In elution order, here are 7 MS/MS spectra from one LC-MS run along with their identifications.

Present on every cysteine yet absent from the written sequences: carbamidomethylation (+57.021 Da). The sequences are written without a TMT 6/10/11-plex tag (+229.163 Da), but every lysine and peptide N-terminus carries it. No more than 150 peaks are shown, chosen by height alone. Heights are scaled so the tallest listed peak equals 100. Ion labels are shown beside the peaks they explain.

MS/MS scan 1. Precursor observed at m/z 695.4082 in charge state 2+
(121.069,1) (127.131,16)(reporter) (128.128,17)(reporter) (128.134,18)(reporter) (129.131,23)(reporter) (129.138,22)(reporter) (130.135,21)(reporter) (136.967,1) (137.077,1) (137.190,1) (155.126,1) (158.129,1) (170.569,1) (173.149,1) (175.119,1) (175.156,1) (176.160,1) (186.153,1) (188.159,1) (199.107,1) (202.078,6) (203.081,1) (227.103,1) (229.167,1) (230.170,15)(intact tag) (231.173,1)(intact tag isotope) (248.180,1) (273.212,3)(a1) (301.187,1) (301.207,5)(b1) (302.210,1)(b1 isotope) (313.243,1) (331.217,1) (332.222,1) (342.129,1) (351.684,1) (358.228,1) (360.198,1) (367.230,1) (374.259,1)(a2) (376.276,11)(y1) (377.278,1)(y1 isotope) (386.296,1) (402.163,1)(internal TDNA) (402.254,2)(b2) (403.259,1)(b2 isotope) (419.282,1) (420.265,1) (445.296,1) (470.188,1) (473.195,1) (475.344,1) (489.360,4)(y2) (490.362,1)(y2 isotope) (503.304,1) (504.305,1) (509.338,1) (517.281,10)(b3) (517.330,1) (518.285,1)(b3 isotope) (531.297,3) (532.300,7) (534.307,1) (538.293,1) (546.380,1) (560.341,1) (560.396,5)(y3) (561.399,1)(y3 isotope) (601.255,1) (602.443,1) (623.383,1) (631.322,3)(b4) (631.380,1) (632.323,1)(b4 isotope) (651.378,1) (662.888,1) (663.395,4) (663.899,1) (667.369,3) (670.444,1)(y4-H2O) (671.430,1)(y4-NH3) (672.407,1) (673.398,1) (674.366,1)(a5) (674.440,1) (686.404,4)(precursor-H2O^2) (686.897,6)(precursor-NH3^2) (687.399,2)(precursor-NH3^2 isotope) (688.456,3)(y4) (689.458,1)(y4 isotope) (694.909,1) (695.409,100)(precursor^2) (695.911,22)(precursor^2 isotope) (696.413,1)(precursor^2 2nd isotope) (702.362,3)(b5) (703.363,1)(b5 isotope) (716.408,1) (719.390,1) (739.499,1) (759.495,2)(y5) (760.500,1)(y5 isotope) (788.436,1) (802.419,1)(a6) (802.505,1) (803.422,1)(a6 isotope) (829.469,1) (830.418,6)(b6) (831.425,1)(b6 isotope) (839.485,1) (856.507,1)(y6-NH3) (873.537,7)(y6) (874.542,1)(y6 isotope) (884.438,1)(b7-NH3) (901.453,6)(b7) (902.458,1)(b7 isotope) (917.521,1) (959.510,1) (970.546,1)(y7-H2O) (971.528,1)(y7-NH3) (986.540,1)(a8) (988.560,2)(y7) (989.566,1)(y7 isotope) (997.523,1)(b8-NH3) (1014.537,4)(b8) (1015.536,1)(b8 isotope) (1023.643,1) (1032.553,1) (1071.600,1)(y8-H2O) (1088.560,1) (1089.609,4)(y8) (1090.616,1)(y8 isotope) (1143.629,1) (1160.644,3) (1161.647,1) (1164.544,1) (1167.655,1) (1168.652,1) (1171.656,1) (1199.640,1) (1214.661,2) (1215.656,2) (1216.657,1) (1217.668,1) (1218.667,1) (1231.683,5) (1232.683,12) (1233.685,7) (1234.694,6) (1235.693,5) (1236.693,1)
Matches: {"ATDNAQALK": "firm"}

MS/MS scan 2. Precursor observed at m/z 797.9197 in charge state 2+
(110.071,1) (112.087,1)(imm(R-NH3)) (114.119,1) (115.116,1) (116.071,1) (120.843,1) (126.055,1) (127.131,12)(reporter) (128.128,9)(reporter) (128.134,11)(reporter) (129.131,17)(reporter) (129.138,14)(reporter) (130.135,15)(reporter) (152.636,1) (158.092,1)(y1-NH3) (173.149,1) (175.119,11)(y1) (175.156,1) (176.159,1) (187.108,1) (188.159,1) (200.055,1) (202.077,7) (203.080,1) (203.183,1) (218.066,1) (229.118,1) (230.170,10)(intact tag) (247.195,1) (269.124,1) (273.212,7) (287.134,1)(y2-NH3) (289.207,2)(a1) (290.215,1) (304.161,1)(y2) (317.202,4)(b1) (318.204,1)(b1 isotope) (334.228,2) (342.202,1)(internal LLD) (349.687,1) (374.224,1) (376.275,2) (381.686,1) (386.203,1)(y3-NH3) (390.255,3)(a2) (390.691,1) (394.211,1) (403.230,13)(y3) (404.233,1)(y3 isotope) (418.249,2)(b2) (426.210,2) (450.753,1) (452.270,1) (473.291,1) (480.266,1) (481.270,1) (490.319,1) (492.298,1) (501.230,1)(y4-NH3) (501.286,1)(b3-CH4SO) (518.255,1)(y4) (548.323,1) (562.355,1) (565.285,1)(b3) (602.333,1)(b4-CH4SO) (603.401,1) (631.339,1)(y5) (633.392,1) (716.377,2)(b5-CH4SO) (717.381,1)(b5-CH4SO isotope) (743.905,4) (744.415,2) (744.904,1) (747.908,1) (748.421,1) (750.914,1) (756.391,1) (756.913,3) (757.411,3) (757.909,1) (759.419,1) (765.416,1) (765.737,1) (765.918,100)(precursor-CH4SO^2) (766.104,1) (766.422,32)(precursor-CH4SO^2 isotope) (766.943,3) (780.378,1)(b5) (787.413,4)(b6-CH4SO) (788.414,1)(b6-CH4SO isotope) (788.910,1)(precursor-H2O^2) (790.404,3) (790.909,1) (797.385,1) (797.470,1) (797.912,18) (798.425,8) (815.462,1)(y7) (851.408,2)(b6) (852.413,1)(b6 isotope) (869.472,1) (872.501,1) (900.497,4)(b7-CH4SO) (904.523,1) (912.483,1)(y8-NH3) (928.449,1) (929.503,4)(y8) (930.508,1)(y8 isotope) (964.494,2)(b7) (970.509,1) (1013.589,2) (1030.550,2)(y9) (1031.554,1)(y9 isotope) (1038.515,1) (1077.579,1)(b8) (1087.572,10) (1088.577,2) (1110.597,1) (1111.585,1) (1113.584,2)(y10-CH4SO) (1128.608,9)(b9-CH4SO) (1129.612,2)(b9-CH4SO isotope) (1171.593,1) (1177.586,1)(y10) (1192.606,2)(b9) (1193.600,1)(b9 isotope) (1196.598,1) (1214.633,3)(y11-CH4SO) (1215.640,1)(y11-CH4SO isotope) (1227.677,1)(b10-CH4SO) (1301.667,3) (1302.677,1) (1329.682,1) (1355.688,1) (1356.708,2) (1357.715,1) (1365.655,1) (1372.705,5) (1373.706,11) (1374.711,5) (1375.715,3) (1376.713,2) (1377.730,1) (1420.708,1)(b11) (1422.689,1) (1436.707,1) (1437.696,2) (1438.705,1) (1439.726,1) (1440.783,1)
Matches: {"STM[Oxidation]TNALLDVER": "firm"}

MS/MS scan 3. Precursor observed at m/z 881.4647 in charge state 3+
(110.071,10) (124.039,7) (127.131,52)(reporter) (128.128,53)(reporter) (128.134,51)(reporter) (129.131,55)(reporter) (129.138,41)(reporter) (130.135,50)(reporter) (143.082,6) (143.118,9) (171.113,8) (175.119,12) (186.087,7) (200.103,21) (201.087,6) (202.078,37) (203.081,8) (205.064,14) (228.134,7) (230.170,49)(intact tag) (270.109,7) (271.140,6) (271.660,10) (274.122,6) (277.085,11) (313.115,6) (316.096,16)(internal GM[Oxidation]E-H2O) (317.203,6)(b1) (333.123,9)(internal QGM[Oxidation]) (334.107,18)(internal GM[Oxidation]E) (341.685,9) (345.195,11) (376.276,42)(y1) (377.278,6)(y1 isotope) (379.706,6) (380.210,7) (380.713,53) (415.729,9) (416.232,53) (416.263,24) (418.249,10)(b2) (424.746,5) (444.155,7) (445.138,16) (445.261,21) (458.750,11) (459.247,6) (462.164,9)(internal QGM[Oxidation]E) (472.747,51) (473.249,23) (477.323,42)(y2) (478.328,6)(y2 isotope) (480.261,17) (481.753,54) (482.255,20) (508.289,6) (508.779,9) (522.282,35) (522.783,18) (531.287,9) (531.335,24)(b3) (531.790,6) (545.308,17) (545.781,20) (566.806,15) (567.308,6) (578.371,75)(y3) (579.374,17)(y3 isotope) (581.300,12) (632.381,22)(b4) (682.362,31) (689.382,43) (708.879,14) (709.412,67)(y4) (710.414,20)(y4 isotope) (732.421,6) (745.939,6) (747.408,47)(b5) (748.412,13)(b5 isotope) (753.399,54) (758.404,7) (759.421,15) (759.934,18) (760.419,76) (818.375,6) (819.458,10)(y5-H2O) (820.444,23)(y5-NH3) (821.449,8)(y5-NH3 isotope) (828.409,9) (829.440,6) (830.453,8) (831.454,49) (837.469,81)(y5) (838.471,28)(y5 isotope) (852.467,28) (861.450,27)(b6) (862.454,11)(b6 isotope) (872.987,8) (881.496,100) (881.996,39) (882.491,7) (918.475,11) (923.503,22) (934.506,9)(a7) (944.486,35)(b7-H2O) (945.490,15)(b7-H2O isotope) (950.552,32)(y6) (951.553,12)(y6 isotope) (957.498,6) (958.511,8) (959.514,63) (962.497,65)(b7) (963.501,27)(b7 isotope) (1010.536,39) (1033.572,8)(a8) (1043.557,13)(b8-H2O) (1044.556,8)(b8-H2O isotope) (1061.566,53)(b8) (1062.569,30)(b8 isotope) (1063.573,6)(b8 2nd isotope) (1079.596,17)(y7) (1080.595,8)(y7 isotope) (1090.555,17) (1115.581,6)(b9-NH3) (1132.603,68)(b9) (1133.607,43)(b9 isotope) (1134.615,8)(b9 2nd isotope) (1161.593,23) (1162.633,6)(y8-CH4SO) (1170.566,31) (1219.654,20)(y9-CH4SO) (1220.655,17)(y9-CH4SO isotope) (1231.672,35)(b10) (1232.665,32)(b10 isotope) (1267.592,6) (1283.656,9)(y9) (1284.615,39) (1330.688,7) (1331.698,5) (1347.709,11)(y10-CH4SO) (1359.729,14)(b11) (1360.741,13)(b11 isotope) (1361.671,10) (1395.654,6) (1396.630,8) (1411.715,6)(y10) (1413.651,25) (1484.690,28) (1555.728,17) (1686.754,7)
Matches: {"STITDNTVAVQGM[Oxidation]EIQMTTK": "firm"}

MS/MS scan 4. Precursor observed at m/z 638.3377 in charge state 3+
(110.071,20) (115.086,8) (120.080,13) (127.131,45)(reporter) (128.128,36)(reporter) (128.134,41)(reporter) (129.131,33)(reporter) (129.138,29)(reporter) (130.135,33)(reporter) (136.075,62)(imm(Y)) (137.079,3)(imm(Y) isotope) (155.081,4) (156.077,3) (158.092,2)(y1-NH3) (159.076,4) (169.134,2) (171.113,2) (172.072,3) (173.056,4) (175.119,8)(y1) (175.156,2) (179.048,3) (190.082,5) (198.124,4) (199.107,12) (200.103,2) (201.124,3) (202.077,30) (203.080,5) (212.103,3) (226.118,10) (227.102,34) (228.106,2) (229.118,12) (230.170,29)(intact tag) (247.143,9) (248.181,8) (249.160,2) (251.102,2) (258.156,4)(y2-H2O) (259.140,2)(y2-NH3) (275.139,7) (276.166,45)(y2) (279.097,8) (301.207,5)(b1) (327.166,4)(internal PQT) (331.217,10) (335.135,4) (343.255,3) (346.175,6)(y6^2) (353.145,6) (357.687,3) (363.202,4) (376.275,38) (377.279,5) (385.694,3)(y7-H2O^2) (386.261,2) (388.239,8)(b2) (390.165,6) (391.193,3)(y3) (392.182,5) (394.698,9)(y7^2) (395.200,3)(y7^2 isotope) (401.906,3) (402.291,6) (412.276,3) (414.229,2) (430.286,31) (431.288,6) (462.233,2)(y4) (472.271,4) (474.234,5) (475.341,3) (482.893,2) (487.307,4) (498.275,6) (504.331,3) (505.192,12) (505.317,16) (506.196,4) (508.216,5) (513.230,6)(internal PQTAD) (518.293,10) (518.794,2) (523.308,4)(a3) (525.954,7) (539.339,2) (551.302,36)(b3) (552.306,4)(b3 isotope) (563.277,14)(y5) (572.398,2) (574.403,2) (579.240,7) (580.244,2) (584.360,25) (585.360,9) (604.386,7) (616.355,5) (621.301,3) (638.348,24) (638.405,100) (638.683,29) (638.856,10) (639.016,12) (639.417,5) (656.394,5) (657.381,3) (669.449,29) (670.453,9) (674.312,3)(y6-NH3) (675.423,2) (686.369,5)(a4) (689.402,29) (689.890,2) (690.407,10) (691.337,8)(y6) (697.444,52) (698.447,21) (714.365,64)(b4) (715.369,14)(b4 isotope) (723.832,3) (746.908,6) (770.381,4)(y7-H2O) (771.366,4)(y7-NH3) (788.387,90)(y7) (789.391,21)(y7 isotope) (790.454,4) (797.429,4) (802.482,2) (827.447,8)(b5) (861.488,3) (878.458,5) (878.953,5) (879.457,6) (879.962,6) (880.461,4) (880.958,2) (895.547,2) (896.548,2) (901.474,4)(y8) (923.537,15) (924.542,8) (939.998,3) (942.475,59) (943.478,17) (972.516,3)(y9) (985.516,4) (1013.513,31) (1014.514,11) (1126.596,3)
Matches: {"ASYYINAIPQTADTR": "firm"}

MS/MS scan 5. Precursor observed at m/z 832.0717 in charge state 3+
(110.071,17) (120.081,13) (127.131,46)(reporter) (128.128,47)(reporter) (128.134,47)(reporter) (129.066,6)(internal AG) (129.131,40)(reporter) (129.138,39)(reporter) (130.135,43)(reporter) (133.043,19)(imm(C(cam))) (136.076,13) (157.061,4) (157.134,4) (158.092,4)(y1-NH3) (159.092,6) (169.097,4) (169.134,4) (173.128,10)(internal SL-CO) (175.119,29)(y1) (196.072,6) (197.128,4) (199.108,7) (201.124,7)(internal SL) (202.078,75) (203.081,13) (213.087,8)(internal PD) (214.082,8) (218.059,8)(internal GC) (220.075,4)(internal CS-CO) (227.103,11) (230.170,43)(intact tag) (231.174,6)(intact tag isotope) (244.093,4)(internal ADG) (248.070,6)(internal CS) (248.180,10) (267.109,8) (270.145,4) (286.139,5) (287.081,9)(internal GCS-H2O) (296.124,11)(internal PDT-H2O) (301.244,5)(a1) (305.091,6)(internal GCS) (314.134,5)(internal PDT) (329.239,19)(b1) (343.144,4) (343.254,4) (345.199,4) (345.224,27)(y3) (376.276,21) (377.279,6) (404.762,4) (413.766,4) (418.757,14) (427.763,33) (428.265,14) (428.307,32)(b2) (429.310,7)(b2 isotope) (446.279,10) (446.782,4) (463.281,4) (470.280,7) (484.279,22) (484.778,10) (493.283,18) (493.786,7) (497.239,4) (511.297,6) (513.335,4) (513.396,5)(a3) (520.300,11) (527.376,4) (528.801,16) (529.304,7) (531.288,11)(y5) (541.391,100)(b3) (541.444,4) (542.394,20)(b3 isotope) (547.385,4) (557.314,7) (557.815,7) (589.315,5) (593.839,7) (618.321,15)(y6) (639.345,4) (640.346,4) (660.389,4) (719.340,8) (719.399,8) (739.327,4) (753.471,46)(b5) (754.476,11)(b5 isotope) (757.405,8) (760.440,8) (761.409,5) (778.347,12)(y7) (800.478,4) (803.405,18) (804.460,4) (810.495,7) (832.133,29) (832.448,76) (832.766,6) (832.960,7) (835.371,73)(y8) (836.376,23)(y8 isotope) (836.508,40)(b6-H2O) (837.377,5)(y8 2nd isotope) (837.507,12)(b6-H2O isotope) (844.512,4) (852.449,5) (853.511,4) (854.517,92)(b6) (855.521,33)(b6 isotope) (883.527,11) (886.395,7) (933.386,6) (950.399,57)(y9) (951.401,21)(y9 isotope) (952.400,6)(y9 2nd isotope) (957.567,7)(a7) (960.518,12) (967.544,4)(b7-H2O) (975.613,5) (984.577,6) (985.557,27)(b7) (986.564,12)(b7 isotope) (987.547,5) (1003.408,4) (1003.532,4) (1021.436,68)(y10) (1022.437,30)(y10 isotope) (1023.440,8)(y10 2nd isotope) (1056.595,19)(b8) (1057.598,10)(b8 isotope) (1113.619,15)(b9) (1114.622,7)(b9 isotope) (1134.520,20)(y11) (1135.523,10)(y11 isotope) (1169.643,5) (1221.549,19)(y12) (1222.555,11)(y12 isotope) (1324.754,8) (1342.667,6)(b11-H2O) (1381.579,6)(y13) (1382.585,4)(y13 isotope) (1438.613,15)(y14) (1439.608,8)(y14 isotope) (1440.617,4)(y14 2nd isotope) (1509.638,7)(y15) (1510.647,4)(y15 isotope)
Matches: {"VVLPDTMAGCSLADGCSGEGLR": "firm"}

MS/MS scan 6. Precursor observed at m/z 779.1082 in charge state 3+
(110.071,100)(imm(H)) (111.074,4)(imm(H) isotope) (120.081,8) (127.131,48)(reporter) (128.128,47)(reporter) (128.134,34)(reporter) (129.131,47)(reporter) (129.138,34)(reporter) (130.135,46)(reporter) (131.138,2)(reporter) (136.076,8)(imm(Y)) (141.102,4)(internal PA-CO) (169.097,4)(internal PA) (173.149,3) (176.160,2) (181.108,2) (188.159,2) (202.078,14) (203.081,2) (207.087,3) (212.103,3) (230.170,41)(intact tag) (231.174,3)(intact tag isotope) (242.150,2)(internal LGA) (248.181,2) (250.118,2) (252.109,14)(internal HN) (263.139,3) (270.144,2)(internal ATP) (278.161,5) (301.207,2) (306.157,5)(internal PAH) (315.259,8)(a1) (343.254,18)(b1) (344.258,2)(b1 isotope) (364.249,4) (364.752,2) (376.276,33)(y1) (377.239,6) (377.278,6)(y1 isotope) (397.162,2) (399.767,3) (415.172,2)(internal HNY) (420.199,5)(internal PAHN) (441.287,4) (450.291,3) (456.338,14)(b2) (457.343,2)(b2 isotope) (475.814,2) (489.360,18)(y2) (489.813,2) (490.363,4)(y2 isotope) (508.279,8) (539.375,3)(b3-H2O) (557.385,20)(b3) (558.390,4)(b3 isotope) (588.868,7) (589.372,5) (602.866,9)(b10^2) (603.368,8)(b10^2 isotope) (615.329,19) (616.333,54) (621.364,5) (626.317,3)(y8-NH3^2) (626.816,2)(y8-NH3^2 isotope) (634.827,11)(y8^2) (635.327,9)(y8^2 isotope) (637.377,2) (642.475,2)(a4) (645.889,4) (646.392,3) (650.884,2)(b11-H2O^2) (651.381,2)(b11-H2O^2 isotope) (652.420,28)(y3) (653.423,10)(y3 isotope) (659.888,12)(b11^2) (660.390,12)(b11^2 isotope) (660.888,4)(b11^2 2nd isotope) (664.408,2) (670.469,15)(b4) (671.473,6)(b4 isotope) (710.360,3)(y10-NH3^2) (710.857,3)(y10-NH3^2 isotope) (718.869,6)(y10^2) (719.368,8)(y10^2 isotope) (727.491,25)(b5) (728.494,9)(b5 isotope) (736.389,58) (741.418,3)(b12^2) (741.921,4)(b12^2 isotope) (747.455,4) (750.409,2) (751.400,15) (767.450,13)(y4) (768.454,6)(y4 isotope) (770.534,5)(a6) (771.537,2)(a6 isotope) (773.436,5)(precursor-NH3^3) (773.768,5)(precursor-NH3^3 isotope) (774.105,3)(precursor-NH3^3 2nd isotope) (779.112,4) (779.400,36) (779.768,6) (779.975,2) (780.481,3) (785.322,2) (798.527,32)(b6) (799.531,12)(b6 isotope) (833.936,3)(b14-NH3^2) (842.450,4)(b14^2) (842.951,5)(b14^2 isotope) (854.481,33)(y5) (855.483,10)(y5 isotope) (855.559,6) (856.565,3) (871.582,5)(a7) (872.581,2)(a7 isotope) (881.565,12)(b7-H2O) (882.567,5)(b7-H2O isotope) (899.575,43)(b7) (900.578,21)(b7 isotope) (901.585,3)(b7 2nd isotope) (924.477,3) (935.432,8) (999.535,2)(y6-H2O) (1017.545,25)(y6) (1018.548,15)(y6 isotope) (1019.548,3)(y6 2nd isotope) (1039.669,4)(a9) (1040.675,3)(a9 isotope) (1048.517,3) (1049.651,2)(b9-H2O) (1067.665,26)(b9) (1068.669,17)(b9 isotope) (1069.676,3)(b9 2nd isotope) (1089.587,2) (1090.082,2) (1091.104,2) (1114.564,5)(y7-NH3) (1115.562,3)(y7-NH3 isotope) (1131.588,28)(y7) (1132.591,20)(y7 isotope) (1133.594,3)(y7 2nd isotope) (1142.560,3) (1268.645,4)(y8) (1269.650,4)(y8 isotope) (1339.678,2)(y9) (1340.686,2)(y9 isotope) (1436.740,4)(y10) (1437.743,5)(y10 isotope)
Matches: {"ILTLGATPAHNYSDYLK": "firm"}

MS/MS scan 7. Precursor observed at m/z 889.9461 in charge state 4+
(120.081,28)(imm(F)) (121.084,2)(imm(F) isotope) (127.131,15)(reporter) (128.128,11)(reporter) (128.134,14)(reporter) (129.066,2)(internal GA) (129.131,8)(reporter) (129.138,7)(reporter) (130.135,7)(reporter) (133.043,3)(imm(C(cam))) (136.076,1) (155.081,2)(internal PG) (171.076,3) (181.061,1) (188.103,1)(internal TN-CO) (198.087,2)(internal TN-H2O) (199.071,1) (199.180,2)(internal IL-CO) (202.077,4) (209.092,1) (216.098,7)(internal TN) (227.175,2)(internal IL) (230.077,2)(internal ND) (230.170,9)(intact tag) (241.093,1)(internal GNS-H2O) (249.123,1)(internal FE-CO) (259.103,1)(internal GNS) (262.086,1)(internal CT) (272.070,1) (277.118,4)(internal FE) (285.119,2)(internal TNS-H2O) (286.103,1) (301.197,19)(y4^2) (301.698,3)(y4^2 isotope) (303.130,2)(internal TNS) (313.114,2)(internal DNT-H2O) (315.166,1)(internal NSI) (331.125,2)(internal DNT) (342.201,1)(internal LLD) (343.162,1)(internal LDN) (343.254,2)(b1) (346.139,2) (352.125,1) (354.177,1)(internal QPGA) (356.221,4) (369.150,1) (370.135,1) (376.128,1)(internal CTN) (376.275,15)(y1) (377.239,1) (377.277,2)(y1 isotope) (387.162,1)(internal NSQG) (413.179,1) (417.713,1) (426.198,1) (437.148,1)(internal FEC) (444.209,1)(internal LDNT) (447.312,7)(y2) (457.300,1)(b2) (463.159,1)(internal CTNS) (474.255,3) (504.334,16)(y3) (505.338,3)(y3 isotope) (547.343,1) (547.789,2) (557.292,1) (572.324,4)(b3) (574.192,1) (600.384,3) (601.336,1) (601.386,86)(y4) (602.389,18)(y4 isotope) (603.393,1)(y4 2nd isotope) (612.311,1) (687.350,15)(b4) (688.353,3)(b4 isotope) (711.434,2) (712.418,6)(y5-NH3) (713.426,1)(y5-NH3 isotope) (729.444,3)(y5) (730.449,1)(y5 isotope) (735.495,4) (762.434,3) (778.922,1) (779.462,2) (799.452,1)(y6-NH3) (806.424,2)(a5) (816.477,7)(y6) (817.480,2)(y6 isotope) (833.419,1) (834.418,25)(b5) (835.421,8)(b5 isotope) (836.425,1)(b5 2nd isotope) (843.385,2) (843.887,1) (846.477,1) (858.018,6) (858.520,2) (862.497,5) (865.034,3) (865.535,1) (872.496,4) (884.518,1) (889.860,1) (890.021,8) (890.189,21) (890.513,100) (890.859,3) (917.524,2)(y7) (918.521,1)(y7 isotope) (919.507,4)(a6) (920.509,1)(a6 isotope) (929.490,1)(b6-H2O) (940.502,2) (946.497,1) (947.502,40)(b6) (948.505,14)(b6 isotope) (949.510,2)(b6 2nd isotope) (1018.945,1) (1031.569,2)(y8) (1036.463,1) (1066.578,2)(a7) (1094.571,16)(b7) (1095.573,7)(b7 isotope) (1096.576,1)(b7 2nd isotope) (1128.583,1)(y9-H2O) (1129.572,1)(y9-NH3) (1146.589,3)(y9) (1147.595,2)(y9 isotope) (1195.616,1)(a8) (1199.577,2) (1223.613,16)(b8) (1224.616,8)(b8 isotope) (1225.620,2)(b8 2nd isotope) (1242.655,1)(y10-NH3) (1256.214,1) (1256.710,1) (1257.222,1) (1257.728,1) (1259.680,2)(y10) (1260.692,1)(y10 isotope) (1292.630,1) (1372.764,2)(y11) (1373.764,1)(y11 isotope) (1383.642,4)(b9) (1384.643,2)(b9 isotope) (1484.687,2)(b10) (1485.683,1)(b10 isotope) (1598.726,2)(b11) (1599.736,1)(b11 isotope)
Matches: {"INDDFLFECTNSQGNSILLDNTSQPGAK": "firm"}

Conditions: This sample is of Chryseobacterium sp. P567 origin. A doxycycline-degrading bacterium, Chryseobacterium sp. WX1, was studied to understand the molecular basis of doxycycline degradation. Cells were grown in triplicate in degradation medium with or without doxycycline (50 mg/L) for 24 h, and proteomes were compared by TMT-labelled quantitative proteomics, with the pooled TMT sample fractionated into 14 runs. Recorded for this sample: strain: WX1; material: cells; time: 24 h; medium: doxycycline degradation medium. Cleaved with trypsin. Acquisition details: instrument Orbitrap Exploris 480, fragmentation HCD.